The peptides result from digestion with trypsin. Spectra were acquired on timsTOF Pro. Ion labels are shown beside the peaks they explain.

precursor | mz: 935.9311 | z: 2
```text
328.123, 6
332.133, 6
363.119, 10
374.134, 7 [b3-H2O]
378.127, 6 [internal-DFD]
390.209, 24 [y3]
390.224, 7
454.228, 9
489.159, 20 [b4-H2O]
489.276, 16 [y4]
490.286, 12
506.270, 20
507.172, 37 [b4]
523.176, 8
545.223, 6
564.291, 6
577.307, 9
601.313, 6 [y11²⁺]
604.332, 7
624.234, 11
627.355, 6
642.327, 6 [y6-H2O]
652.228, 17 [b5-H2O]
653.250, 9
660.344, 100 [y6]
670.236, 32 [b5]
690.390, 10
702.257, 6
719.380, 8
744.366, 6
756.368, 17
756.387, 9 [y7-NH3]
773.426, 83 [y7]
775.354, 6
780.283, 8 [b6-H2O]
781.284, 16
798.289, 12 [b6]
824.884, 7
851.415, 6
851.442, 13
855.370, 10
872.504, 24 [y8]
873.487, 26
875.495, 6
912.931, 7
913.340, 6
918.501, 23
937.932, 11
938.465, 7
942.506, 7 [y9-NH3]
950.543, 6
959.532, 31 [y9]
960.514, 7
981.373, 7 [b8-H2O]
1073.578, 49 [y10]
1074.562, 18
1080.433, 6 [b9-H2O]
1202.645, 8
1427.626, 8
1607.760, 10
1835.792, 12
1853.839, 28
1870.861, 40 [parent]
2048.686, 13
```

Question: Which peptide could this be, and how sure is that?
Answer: EDFDYQNSVLGNVTNR 99%